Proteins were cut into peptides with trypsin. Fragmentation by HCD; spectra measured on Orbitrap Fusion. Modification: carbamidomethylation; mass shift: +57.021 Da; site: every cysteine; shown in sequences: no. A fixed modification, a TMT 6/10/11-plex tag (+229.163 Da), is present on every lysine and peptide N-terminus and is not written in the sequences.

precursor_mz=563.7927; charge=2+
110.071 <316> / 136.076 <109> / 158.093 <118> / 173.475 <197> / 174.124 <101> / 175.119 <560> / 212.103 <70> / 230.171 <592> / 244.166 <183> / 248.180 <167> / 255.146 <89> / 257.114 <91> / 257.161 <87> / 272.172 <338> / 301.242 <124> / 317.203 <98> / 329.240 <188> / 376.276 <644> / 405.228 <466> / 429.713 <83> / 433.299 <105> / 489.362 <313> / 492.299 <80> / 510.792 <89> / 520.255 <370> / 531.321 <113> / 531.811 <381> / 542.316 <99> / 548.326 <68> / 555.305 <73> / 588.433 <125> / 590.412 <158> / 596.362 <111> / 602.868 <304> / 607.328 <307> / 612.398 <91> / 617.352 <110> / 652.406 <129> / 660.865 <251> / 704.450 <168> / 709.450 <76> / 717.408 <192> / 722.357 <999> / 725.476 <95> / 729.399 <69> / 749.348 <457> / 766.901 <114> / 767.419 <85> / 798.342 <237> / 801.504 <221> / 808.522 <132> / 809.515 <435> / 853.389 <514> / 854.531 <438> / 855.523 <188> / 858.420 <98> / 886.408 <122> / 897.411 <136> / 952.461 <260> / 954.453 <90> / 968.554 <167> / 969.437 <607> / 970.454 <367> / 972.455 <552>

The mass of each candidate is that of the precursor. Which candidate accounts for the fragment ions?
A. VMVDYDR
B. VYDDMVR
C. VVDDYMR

(B)

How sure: very strong, 99%
Labelled peaks: 136.076 (immonium Y), 158.093 (y1-17), 175.119 (y1), 230.171 (cleaved tag), 257.161 (y2-17), 301.242 (a1), 329.240 (b1), 405.228 (y3), 492.299 (b2), 520.255 (y4), 607.328 (b3), 722.357 (b4), 798.342 (y6), 853.389 (b5), 952.461 (b6)